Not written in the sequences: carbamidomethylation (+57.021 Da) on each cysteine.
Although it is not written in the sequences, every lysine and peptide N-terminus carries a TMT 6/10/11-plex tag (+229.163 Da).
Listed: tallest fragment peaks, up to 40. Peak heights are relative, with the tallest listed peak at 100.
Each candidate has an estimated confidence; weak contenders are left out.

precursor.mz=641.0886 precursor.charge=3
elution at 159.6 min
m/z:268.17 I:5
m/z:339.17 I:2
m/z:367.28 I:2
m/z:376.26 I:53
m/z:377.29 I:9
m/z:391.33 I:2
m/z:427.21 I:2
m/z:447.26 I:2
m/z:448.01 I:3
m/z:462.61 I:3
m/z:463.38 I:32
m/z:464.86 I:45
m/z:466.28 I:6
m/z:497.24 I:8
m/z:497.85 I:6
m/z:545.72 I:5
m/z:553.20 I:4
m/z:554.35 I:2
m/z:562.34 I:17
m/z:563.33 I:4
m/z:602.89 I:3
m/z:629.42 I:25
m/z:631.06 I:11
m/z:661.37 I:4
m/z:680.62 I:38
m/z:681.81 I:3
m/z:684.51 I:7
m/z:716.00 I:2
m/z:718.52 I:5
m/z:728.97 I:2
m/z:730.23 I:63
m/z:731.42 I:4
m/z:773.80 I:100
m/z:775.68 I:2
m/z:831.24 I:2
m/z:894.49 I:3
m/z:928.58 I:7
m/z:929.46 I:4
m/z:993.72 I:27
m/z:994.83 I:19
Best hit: EVILPLVPLGVVSK
Probability correct: 0.99
Other candidates: none
Mods: only the fixed ones
Calculated monoisotopic mass: 1920.2429 Da
Precursor mass error: +0.5 ppm
Backbone bonds with an ion: 8 of 13
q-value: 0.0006
Source protein: Flagellar associated protein (PAPYR_9293, A0ABQ8U8Q7)
Order not fixed by the main ion series: E1-L4, P5-L6, P8-L9
Identified fragments: [(773.80, "b13 2+"), (730.23, "b12 2+"), (376.26, "y1"), (464.86, "y7 2+"), (680.62, "b11 2+"), (463.38, "y2"), (993.72, "b7"), (994.83, "b7 M+1"), (562.34, "y3"), (631.06, "b10 2+"), (377.29, "y1 M+1"), (497.24, "b7 2+"), (684.51, "b4"), (928.58, "y7"), (718.52, "y5"), (929.46, "y7 M+1"), (563.33, "y3 M+1"), (661.37, "y4"), (894.49, "b6")]

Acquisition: Source organism: Paratrimastix pyriformis. Sample details: material: cells; tmt channels: differential centrifugation subcellular fractions (LOPIT). Enzymatic digestion was performed using trypsin. Peptides were fragmented with CID and the spectra were recorded on Orbitrap Fusion. Fragment m/z values are accurate only to about 0.5.